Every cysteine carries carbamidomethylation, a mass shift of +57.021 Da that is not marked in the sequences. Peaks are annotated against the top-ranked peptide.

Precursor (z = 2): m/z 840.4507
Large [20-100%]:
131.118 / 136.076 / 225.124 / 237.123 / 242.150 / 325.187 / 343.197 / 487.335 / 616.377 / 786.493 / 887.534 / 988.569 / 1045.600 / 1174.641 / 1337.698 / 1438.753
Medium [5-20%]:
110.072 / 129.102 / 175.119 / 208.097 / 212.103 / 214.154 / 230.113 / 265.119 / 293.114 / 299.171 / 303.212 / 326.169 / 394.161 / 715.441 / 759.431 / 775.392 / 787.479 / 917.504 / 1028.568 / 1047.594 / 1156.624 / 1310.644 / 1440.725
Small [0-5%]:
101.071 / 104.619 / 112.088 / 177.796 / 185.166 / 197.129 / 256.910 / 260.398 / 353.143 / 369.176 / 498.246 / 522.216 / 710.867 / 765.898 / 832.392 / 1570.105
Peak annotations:
242.150,b2
1045.600,y10
1438.753,y13
1174.641,y11
887.534,y8
1337.698,y12
325.187,b3-H2O
225.124,b2-NH3
343.197,b3
237.123,internal TY-CO
616.377,y5
487.335,y4
136.076,imm Y
988.569,y9
265.119,internal TY
212.103,internal QT-H2O
775.392,y14-NH3^2+
715.441,y6
1156.624,y11-H2O
293.114,internal YE
230.113,internal QT
129.102,y1-H2O
1028.568,y10-NH3
394.161,internal TYE
303.212,y2
326.169,b3-NH3
214.154,a2
101.071,imm Q
522.216,internal QTYE
710.867,y13-H2O^2+
112.088,imm R-NH3
Candidate: IQTYEGTTAVEALRK (99%)
Modifications: none
Error: -1.3 ppm
Matched intensity: 79%
Source protein: DNA-directed RNA polymerases I and III subunit RPAC2 (NCU00419, Q7RYP4)
Location: 110-124
Taxon: Neurospora crassa
Stretches of unproven order: I1-Q2, T8-A9, A12-L13, R14-K15

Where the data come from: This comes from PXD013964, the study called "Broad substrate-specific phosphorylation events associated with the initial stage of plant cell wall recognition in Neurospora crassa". Material from Neurospora crassa was analysed. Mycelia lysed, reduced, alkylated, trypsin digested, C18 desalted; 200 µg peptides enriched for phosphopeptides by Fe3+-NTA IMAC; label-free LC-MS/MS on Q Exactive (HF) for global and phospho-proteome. Sample details: strain: FGSC 2489; genotype: wild type; medium: Vogel's salts, pre-grown on 2% sucrose; treatment: glucomannodextrins; dose: 2 mM; time: 2 minute. Protein cleavage by trypsin.